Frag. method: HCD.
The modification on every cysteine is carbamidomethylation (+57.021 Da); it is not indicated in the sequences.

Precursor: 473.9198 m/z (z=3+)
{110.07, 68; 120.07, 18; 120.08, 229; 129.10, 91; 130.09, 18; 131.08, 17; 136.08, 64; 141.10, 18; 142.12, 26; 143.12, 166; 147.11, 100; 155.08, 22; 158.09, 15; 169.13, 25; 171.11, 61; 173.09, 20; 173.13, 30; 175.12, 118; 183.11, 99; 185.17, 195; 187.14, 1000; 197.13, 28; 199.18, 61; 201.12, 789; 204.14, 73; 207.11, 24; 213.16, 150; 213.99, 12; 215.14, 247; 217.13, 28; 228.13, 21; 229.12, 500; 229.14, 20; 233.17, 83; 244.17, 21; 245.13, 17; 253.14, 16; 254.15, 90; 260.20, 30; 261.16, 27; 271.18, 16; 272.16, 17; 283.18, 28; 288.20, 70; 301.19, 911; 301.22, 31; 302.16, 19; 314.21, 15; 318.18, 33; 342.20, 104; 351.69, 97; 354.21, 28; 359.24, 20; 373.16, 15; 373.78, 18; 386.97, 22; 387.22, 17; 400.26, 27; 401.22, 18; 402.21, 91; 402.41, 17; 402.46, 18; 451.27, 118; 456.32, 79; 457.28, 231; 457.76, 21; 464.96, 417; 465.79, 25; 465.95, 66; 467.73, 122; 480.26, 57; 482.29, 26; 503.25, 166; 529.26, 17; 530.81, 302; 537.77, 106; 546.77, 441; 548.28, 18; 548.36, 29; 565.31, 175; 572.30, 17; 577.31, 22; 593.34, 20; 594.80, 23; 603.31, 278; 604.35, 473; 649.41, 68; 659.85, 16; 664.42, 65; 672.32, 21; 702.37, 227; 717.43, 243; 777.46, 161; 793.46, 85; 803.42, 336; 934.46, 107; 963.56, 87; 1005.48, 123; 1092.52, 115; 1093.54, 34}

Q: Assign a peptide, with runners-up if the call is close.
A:
1) TIISAMTHNYLR, almost certain, 99%

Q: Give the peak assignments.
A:
* 187.14 = a2
* 546.77 = y9++
* 803.42 = y6
* 603.31 = y10++
* 215.14 = b2
* 702.37 = y5
* 565.31 = y4
* 503.25 = y8++
* 1005.48 = y8
* 467.73 = y7++
* 175.12 = y1
* 451.27 = y3
* 1092.52 = y9
* 934.46 = y7
* 537.77 = y9-H2O++
* 351.69 = y5++
* 402.21 = y6++
* 254.15 = int. ISA-H2O
* 288.20 = y2
* 110.07 = imm. H
* 136.08 = imm. Y
* 197.13 = b2-H2O
* 594.80 = y10-NH3++
* 548.28 = y4-NH3
* 272.16 = int. ISA
* 271.18 = y2-NH3
* 659.85 = y11++
* 314.21 = int. IIS
* 158.09 = y1-NH3